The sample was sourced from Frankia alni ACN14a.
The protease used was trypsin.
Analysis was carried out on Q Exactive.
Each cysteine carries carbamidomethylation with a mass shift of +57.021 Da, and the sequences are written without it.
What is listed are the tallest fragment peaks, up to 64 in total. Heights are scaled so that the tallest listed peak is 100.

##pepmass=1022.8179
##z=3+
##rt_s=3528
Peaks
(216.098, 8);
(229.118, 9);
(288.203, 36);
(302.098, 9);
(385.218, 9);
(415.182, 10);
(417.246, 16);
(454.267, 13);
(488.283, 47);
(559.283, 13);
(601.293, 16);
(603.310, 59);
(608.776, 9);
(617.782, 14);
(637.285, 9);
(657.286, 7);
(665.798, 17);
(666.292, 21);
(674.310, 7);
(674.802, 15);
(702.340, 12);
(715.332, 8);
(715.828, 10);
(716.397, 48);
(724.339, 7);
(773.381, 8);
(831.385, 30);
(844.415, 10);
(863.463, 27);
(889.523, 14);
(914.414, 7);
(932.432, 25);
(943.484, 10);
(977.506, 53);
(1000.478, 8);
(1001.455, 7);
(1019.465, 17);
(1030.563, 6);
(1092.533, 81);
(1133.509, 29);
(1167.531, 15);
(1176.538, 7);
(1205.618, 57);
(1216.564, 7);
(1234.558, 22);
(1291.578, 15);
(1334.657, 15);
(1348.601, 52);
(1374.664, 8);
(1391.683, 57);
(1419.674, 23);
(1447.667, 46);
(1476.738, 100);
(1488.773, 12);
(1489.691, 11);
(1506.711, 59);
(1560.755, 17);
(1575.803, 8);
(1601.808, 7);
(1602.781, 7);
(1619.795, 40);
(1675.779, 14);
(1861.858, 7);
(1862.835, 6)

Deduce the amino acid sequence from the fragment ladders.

For precursor m/z 1022.8179 and charge 3+: neutral mass 3065.432 Da.

y ions: C-terminus first, starting mass water plus a proton (19.018):
y2 288.203: +269.185 = a gap, perhaps L/I + R
y3 417.246: +129.043 = E
y4 488.283: +71.037 = A
y5 603.310: +115.027 = D
y6 716.397: +113.087 = L/I
y7 863.463: +147.066 = F
y8 977.506: +114.043 = N
y9 1092.533: +115.027 = D
y10 1205.618: +113.085 = L/I
y11 1334.657: +129.039 = E
y12 1391.683: +57.026 = G
y13 1506.711: +115.028 = D
y14 1619.795: +113.084 = L/I
Interval from the last y ion to the full peptide (MH+): 1446.64 = unidentified residues

b ladder, starting at 1.007 for a proton, read from the N-terminus:
b2 229.118: +228.111 = a gap, perhaps D + L/I, or E + V, or M + P
b3 385.218: +156.100 = R
b5 601.293: +216.075 = a gap, perhaps D + T, or E + S
b6 702.340: +101.047 = T
b7 831.385: +129.045 = E
b8 932.432: +101.047 = T
b9 1019.465: +87.033 = S
b10 1133.509: +114.044 = N
b11 1234.558: +101.049 = T
b12 1291.578: +57.020 = G
b13 1348.601: +57.023 = G
b14 1447.667: +99.066 = V
b15 1560.755: +113.088 = L/I
b16 1675.779: +115.024 = D
b? 1861.858: +186.079 = a gap, perhaps W, or A + D, or E + G

The steps fix [228.111 Da]R[216.075 Da]TETSNTGGVLDGELDNFLDAE[269.185 Da], where a mass stands for residues that they leave open. L = Leu or Ile.

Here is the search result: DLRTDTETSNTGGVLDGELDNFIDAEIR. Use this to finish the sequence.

- DL: calculated 228.111, observed 228.111
- TD: calculated 216.075, observed 216.075
- IR: calculated 269.185, observed 269.185
Peptide mass: 3065.443 Da (calculated).

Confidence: almost certain
Peak assignments: 1092.53 is y9; 603.31 is y5; 1506.71 is y13; 1205.62 is y10; 1391.68 is y12; 977.51 is y8; 1348.60 is b13; 716.40 is y6; 488.28 is y4; 1447.67 is b14; 1619.80 is y14; 288.20 is y2; 831.39 is b7; 1133.51 is b10; 863.46 is y7; 932.43 is b8; 1419.67 is y26^2; 1234.56 is b11; 666.29 is b13-NH3^2; 665.80 is b13-H2O^2; 1560.76 is b15; 1019.47 is b9; 601.29 is b5; 417.25 is y3; 674.80 is b13^2; 1334.66 is y11; 1167.53 is b22-NH3^2; 1291.58 is b12; 1675.78 is b16; 617.78 is b11^2; 702.34 is b6; 1489.69 is y13-NH3; 715.83 is b14-NH3^2; 415.18 is int LDGE; 302.10 is int DGE; 608.78 is b11-H2O^2; 385.22 is b3; 637.29 is b12-H2O^2; 229.12 is b2; 216.10 is int NT; 715.33 is b14-H2O^2; 1374.66 is y12-NH3; 1861.86 is b18; 1001.46 is b9-H2O; 1602.78 is y14-NH3; 914.41 is b8-H2O; 724.34 is b14^2